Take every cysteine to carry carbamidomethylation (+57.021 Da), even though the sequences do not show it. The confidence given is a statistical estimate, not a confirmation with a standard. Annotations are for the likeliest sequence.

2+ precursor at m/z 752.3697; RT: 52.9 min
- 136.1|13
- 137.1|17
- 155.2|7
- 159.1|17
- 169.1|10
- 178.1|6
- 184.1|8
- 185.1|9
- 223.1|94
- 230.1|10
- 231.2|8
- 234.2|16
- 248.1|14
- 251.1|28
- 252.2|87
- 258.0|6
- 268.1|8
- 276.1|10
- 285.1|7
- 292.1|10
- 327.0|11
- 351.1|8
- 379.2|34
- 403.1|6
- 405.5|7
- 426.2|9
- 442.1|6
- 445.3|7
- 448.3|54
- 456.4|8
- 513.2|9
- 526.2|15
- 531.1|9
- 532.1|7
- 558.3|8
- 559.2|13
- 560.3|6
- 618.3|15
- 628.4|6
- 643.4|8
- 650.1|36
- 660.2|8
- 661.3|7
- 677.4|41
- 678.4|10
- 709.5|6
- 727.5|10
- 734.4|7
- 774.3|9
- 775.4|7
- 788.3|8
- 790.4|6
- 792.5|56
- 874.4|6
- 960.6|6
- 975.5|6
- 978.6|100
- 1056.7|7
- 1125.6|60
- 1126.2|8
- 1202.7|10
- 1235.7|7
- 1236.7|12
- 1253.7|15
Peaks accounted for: 978.6: y8; 223.1: a2; 252.2: y2; 1125.6: y9; 792.5: y7; 448.3: y4; 677.4: y6; 379.2: b3; 251.1: b2; 137.1: y1-H2O; 159.1: immonium W; 234.2: y2-H2O; 1253.7: y10; 526.2: b4; 618.3: y10-H2O 2+; 136.1: immonium Y; 1236.7: y10-NH3; 678.4: y6 isotope; 774.3: y7-H2O; 558.3: y5-H2O; 155.2: y1; 1235.7: y10-H2O; 960.6: y8-H2O
Candidates, best first:
* SYQFWDTQPVPK[Label:13C(6)15N(2)] - 99%
Modified residues: a heavy SILAC label on K12
Chemical formula: C65[13C]6H98N14[15N]2O20
Calculated monoisotopic mass: 1502.7285 Da
Matched intensity: 67%
Bonds covered: 8 of 11
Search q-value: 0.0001

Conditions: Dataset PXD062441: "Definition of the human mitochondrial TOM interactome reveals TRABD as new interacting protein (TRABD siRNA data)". Sample source (organism): Homo sapiens. Recorded for this sample: strain: HEK293 Flp-In T-REx; material: whole cell lysate; medium: SILAC DMEM high glucose with 10% dialyzed FBS; time: 72 h after siRNA transfection; silac mix: TRABD siRNA versus non-targeting siRNA. The digest was prepared with trypsin. The instrument was Orbitrap Ascend, and the fragmentation method was HCD. Expect fragment mass errors of up to 0.5 m/z.